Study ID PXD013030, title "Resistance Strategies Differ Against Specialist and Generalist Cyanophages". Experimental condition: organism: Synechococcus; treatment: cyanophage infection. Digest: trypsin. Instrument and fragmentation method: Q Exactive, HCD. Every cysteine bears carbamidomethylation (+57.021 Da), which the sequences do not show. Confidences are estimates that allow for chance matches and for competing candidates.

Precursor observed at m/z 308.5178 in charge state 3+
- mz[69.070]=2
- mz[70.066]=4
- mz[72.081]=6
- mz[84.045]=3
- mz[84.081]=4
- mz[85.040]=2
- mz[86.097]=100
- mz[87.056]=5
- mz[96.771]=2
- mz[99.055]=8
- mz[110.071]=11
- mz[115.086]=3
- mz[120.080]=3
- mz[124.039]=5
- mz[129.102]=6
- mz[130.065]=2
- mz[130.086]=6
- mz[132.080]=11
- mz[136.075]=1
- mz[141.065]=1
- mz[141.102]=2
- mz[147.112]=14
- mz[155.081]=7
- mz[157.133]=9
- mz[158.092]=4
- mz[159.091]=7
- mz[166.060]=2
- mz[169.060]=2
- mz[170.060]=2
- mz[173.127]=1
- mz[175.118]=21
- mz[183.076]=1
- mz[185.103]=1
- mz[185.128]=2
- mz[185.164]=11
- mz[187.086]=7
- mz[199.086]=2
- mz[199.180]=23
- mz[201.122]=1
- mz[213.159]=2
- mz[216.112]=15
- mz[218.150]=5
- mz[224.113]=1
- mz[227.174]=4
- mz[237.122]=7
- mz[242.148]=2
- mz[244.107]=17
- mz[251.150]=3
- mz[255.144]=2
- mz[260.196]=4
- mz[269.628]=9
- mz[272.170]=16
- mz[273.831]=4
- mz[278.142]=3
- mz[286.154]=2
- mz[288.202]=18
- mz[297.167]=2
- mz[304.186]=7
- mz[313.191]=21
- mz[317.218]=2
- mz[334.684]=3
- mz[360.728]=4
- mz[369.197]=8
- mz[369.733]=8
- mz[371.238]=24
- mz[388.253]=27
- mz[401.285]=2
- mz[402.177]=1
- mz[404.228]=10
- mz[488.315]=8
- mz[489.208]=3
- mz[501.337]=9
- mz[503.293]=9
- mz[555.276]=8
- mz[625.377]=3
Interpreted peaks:
y1: 175.118
y2: 288.202
y3: 401.285
y4: 488.315
y5: 625.377
y5++: 313.191
y6++: 369.733
y5-H2O++: 304.186
y6-H2O++: 360.728
b2-NH3: 169.060
a1: 87.056
a2: 158.092
imm(L/I): 86.097
imm(H): 110.071
Peptide: NAIHSLIR
Conf.: 99%
Modifications: none
Calculated monoisotopic mass: 922.5348 Da
Mass error: -3.5 ppm
Matched intensity: 37%
Cleavages seen: 6 of 7
Order not fixed by the main ion series: N1-A2